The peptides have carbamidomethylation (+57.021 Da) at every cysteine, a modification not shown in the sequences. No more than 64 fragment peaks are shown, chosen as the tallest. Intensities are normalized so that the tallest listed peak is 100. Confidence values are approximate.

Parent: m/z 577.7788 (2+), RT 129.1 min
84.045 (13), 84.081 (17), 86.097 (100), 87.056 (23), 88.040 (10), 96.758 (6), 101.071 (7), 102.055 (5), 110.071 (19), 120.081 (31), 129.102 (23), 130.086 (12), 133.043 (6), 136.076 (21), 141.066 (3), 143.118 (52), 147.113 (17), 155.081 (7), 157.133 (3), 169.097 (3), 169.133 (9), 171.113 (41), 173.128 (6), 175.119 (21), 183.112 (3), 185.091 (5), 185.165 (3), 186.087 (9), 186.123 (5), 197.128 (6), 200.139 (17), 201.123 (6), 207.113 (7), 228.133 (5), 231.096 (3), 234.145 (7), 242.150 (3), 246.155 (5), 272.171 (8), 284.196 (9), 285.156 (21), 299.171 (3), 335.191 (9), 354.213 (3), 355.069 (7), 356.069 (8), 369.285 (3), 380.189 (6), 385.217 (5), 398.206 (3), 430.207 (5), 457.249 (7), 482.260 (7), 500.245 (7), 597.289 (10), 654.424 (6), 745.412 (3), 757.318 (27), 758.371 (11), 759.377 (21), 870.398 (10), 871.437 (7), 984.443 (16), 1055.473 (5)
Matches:
1. VANLCDFTSK (prob. 99%)
Formula: C49H79N13O17S
Calculated monoisotopic mass: 1153.5438 Da
Error: -0.6 ppm
Explained intensity: 63%
From protein: Clathrin light chain (TRIADDRAFT_63622, B3RNA5)
Location: 136-145
Neutral mass: 1153.543 Da
Order not fixed by the main ion series: none
Fragment annotation:
mz,ion
147.11,y1 +K
234.15,y2 +S
335.19,y3 +T
482.26,y4 +F
597.29,y5 +D
757.32,y6 +C
870.40,y7 +L
984.44,y8 +N
1055.47,y9 +A
171.11,b2 +VA
285.16,b3 +N
129.10,y1-H2O
130.09,y1-NH3
143.12,a2
186.09,int(AN)
200.14,int(NL-CO)
228.13,int(NL)
299.17,int(ANL)
84.08,imm. K-NH3
86.10,imm. L/I
87.06,imm. N
88.04,imm. D
120.08,imm. F
133.04,imm. C(cam)

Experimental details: The sample is from Trichoplax sp. H2. Experimental condition: material: whole animals. Protein cleavage by trypsin. MS2 spectra: HCD, acquired on Q Exactive.